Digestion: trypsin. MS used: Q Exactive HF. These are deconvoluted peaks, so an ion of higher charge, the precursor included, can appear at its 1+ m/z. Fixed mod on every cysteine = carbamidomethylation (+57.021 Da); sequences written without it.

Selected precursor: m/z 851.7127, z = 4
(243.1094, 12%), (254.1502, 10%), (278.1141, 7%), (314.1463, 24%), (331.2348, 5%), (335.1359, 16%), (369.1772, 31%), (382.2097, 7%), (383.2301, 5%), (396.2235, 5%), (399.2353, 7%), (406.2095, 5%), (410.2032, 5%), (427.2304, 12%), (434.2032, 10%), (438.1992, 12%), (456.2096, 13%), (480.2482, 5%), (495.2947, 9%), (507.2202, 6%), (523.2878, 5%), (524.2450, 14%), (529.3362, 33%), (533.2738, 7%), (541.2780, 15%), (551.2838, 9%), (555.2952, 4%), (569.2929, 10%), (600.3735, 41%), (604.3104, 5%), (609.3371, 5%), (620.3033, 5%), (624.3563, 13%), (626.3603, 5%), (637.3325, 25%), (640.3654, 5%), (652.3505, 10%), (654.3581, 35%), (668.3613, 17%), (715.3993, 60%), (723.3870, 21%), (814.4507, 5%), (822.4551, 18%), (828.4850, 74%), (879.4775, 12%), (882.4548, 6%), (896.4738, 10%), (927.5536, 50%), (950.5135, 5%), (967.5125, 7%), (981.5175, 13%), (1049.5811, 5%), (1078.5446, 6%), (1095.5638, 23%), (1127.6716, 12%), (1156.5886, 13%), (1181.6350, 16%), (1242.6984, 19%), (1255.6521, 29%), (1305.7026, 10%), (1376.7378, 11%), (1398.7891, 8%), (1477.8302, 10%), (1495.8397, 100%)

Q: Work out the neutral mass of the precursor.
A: Neutral mass: 3402.822 Da; formula: (m/z − 1.00728) × 4.

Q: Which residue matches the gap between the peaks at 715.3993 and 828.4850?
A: The spacing of 113.0857 matches leucine or isoleucine (L/I), whose residue mass is 113.0841.

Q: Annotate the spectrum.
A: {"331.2348": "y_3+", "529.3362": "y_5+", "600.3735": "y_6+", "715.3993": "y_7+", "828.4850": "y_8+", "927.5536": "y_9+", "1127.6716": "y_11+", "1242.6984": "y_12+", "1398.7891": "y_14+", "1495.8397": "y_15+", "243.1094": "b_3+", "314.1463": "b_4+", "427.2304": "b_5+", "541.2780": "b_6+", "654.3581": "b_7+", "882.4548": "b_9+", "981.5175": "b_10+", "1095.5638": "b_12+", "1305.7026": "b_14+", "1376.7378": "b_15+", "1477.8302": "y_15-H2O+", "410.2032": "b_5-NH3+", "524.2450": "b_6-NH3+", "637.3325": "b_7-NH3+", "1078.5446": "b_12-NH3+", "399.2353": "a_5+", "626.3603": "a_7+", "254.1502": "int(VPG)", "278.1141": "int(YN)", "335.1359": "int(GYN)", "369.1772": "int(PGVD)", "383.2301": "int(APTL)", "434.2032": "int(VGYN)", "456.2096": "int(PGVDS)", "569.2929": "int(PGVDSL)"}

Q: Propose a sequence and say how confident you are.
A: GGQAINLPMVGGPIAVGYNVPGVDSLVLDAPTLAK (0.99)

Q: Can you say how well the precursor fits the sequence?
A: Theoretical m/z = 851.7128, thus error = -0.1 ppm.

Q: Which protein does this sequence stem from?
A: Phosphate-binding protein (pstS1, A0ABY3Z5U7), residues 127 to 161.

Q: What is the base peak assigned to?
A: m/z 1495.8397: y_15+, the last 15 residues (PGVDSLVLDAPTLAK), charge 1+.